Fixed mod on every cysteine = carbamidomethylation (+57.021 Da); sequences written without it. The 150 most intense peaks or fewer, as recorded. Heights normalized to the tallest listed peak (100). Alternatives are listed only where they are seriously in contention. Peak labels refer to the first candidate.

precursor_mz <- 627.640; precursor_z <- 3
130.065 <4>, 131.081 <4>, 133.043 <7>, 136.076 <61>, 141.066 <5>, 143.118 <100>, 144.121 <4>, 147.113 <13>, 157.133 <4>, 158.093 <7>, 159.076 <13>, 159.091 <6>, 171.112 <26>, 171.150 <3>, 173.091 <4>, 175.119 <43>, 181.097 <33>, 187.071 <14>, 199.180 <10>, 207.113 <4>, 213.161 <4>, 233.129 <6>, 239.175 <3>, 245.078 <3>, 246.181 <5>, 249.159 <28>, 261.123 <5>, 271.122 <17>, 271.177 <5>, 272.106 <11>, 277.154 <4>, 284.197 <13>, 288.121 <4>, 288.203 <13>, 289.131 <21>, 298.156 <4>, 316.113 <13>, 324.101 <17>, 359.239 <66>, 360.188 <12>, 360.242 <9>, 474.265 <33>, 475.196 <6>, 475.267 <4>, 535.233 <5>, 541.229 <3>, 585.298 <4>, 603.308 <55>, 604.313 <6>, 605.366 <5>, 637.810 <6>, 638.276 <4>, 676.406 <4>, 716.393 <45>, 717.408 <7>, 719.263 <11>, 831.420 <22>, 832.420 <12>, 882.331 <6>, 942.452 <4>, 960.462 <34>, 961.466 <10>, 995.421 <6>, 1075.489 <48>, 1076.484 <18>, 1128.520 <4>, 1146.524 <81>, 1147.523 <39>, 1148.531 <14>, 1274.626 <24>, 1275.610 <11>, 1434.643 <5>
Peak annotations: y1 175.119; y2 288.203; y3 359.239; y4 474.265; y5 603.308; y6 716.393; y7 831.420; y8 960.462; b2 171.112; y1-NH3 158.093; y2-NH3 271.177; y5-H2O 585.298; y8-H2O 942.452; a2 143.118; int DA-CO 159.076; int DA 187.071; int IV 213.161; int ED 245.078; int CK 289.131; int EDA 316.113; int YC 324.101; immonium C(cam) 133.043; immonium Y 136.076; a2 M+1 144.121; y3 M+1 360.242; y4 M+1 475.267; y5 M+1 604.313; y7 M+1 832.420; y8 M+1 961.466
Top candidate: GIVYCKAEEDLEDALR
Match probability: 99%
Close rivals: none in contention
Matched intensity: 56%
Cleavages seen: 9 of 15
Residues whose order the peaks leave open: G1-I2, V3-E8

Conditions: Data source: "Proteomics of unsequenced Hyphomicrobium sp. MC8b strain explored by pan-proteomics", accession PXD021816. Sampled organism(s): Hyphomicrobium sp. MC8b. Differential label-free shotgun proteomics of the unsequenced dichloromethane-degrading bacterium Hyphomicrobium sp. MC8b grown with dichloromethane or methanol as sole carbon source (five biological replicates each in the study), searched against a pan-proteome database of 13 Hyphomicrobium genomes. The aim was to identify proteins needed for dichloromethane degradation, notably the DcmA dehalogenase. Enzyme: trypsin. These spectra were measured on Q Exactive HF.